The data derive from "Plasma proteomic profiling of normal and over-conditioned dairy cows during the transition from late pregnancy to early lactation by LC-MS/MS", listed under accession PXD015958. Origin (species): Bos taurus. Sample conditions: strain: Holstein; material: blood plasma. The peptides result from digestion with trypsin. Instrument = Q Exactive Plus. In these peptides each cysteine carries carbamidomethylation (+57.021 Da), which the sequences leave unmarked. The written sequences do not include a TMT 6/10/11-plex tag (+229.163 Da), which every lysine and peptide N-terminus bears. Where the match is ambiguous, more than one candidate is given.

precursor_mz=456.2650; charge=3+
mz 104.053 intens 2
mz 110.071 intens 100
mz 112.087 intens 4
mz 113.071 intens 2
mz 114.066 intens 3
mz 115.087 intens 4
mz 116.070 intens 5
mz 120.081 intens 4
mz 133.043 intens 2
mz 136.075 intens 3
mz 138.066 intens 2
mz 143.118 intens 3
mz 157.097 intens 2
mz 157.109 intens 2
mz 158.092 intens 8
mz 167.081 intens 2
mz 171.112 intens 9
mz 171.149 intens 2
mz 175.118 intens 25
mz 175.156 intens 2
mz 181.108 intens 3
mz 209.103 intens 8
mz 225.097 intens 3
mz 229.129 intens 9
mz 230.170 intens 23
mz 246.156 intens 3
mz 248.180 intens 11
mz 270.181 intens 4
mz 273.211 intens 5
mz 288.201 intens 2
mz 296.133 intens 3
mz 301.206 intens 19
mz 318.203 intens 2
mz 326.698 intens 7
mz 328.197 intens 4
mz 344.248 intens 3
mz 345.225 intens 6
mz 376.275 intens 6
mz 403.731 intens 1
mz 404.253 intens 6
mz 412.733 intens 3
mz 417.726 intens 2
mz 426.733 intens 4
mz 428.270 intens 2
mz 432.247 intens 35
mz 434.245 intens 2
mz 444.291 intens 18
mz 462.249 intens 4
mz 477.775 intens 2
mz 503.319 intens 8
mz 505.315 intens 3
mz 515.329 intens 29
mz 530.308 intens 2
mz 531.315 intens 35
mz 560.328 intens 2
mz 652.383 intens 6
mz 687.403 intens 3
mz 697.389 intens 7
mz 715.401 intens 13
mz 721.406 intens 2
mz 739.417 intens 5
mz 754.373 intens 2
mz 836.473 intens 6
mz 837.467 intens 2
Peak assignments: 175.118 = y1; 246.156 = y2; 345.225 = y3; 444.291 = y4; 515.329 = y5; 652.383 = y6; 326.698 = y6++; 739.417 = y7; 836.473 = y8; 301.206 = b1; 432.247 = b2; 531.315 = b3; 715.401 = b5; 426.733 = b6++; 462.249 = b7++; 157.109 = y1-H2O; 158.092 = y1-NH3; 229.129 = y2-NH3; 328.197 = y3-NH3; 721.406 = y7-H2O; 697.389 = b5-H2O; 417.726 = b6-H2O++; 273.211 = a1; 404.253 = a2; 503.319 = a3; 687.403 = a5; 143.118 = AV-CO internal; 171.112 = AV internal; 181.108 = HA-CO internal; 209.103 = HA internal; 225.097 = SH internal; 270.181 = AVV internal; 296.133 = SHA internal; 104.053 = imm M; 110.071 = imm H; 112.087 = imm R-NH3; 230.170 = cleaved tag
Putative peptide: AMVPSHAVVAR, 0.99
Modifications: only the fixed ones
Chemical formula: C57[13C]4H104N17[15N]O15S
Precursor error: -1.6 ppm
Share of listed intensity explained: 85%
Bond coverage: 10 of 10
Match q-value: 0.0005
Observed mass: 1365.773 Da
Residues the ladder does not order: none